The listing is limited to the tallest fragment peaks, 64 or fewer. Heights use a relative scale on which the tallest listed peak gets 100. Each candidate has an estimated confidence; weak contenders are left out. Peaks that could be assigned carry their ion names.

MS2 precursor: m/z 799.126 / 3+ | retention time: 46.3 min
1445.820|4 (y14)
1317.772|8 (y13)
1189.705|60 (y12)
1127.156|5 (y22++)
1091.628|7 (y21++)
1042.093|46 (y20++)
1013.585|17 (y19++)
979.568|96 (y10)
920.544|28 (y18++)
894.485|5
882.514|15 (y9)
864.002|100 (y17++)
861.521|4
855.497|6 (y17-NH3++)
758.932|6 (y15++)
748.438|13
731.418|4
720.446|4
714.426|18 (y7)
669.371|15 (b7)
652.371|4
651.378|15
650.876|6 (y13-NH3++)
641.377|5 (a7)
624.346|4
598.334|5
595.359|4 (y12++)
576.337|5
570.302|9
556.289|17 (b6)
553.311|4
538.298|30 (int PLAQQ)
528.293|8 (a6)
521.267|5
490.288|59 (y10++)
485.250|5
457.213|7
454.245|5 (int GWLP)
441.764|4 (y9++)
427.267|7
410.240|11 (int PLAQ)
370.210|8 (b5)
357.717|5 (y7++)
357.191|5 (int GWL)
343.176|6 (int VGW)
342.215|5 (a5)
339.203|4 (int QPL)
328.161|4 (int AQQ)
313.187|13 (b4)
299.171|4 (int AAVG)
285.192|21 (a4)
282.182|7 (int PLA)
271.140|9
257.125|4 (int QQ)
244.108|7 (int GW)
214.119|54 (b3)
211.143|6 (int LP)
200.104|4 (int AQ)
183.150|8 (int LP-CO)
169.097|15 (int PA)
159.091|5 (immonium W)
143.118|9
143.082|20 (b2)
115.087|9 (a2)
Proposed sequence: AAAVGWLPLAQQPLPPAPGVKASR
Estimated confidence: 99%
Modifications: none
Calculated monoisotopic mass: 2394.3536 Da
Measured neutral mass: 2394.356 Da
Residues whose order the peaks leave open: P8-L9, P13-L14, P16-A17, P18-R24

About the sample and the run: Experimental condition: run type: standard. Fragmentation mode: HCD. Sample: chemically synthesised peptides.